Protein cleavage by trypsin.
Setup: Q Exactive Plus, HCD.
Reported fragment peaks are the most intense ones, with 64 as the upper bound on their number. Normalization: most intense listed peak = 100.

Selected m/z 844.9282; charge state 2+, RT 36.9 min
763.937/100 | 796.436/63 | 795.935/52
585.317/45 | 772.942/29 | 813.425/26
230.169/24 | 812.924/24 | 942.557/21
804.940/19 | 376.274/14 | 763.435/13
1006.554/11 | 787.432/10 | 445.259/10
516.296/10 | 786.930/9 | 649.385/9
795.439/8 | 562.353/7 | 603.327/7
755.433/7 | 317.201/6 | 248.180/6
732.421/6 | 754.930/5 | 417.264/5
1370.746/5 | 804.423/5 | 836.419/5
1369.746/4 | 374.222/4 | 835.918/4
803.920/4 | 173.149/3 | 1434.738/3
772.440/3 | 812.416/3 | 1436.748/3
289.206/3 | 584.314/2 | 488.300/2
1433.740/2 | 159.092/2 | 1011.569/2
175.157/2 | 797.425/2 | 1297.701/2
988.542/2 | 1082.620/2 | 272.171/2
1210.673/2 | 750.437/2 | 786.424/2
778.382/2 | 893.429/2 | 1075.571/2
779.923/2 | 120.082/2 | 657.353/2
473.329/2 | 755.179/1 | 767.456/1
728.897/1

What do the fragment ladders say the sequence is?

For the precursor at m/z 844.9282 in charge state 2+, the neutral mass is 1687.842 Da.

y series, C-terminal end first, starting from the mass of water plus a proton (19.018):
y1 376.274: +357.256 = K(+229.16)
y2 562.353: +186.079 = W
y3 649.385: +87.032 = S
y(n) 1006.554: +357.169 = a gap that this step does not resolve
Interval from the last y ion to the full peptide (MH+): 682.30 = a gap that this step does not resolve

The b-ion series, read from the N-terminus, with a start of 1.007 (one proton):
b1 317.201: +316.194 = S with the terminal +229.16
b2 374.222: +57.021 = G
b3 445.259: +71.037 = A
b4 516.296: +71.037 = A
b(n) 893.429: +377.133 = a gap that this step does not resolve

Between the cleavages of b 516.296 and y 1006.554, by the precursor mass: 167.01 = S(+79.97)
Between the cleavages of b 893.429 and y 1006.554, by the precursor mass: 210.13 = a gap that may be L/I + P (this step gives no order)
Between the cleavages of b 893.429 and y 649.385, by the precursor mass: 147.04 = M(+15.99)

Putting the steps together: [+229.1629]-SGAAS[+79.9663]<210.13>M[+15.9949]SWK[+229.1629]. This is not a full sequence.

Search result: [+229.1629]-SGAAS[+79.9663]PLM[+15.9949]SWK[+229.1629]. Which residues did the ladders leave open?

The gap of 210.13 is PL, calculated 210.137.
Calculated mass 1687.841 Da; observed 1687.842 Da.

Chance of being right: 99%
Identified fragments: 376.274: y1, 562.353: y2, 649.385: y3, 1006.554: y6, 317.201: b1, 374.222: b2, 445.259: b3, 516.296: b4, 893.429: b7, 732.421: y4-CH4SO, 942.557: y6-CH4SO, 988.542: y6-H2O, 1075.571: y7-H3PO4, 585.317: b5-H3PO4, 289.206: a1, 417.264: a3, 488.300: a4, 795.935: p-H3PO4^2, 812.924: p-CH4SO^2, 835.918: p-H2O^2, 836.419: p-NH3^2, 159.092: immonium W, 230.169: tag ion, 796.436: p-H3PO4^2 isotope, 813.425: p-CH4SO^2 isotope